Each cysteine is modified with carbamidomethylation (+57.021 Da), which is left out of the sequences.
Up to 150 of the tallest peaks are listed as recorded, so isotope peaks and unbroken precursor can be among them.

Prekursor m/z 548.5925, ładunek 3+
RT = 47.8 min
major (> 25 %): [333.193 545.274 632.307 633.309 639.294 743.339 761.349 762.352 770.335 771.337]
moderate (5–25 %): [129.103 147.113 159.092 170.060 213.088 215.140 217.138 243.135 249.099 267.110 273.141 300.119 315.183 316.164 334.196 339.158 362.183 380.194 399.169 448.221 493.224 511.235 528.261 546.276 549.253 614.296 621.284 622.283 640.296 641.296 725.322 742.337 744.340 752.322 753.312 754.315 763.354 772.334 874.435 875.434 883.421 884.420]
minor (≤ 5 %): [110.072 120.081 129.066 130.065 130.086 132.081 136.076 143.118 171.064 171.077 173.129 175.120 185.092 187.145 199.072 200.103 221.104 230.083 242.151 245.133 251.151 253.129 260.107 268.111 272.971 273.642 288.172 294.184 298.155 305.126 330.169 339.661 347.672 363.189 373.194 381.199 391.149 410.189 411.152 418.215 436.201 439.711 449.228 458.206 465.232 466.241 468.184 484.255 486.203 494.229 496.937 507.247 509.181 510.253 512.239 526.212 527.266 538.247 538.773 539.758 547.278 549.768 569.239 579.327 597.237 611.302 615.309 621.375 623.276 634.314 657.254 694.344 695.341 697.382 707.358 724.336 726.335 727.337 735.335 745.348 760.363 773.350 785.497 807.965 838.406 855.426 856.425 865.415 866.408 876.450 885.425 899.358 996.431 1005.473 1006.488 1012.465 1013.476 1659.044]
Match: EHIMQMLQ(+0.98)SPDWK, probability 99%
Modifications: deamidation on Q8; Chemical formula: C72H110N18O22S2; Theoretical neutral mass: 1642.7483 Da; Matched intensity: 87%; Bond coverage: 11 of 12; Protein: Ran-binding protein 6 (RANBP6, O60518); Residues: 369-381; Measured neutral mass: 1642.756 Da; Residues the ladder does not order: E1-H2
Interpreted peaks: [(110.072, "imm(H)"), (129.103, "y1-H2O"), (130.086, "y1-NH3"), (147.113, "y1"), (159.092, "imm(W)"), (185.092, "int. SP"), (213.088, "int. PD"), (215.140, "int. LQ(+0.98)-CO"), (217.138, "int. IM-CO"), (243.135, "int. LQ(+0.98)"), (245.133, "int. IM"), (249.099, "b2-H2O"), (251.151, "int. HI"), (260.107, "int. MQ"), (267.110, "b2"), (268.111, "b2 isotope"), (273.141, "y4 2+"), (273.642, "y4 2+ isotope"), (300.119, "int. SPD"), (315.183, "y2-H2O"), (316.164, "y2-NH3"), (330.169, "int. LQ(+0.98)S"), (333.193, "y2"), (334.196, "y2 isotope"), (362.183, "b3-H2O"), (363.189, "b3-H2O isotope"), (373.194, "int. IMQ"), (380.194, "b3"), (381.199, "b3 isotope"), (391.149, "int. MQM"), (399.169, "int. PDW"), (448.221, "y3"), (449.228, "y3 isotope"), (486.203, "int. SPDW"), (493.224, "b4-H2O"), (494.229, "b4-H2O isotope"), (510.253, "int. HIMQ"), (511.235, "b4"), (512.239, "b4 isotope"), (527.266, "y4-H2O"), (545.274, "y4"), (546.276, "y4 isotope"), (547.278, "y4 2nd isotope"), (611.302, "a5"), (614.296, "y5-H2O"), (621.284, "b5-H2O"), (622.283, "b5-H2O isotope"), (632.307, "y5"), (633.309, "y5 isotope"), (634.314, "y5 2nd isotope"), (639.294, "b5"), (640.296, "b5 isotope"), (641.296, "b5 2nd isotope"), (742.337, "a6"), (743.339, "y6-H2O"), (744.340, "y6-H2O isotope"), (745.348, "y6-H2O 2nd isotope"), (752.322, "b6-H2O"), (753.312, "b6-NH3"), (754.315, "b6-NH3 isotope"), (761.349, "y6"), (762.352, "y6 isotope"), (763.354, "y6 2nd isotope"), (770.335, "b6"), (771.337, "b6 isotope"), (772.334, "b6 2nd isotope"), (855.426, "a7"), (856.425, "y7-H2O"), (865.415, "b7-H2O"), (874.435, "y7"), (875.434, "y7 isotope"), (883.421, "b7"), (884.420, "b7 isotope"), (885.425, "b7 2nd isotope"), (1005.473, "y8"), (1012.465, "b8"), (1013.476, "b8 isotope")]

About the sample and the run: Sample: Homo sapiens. Proteins were digested with trypsin. The fragments were produced by HCD.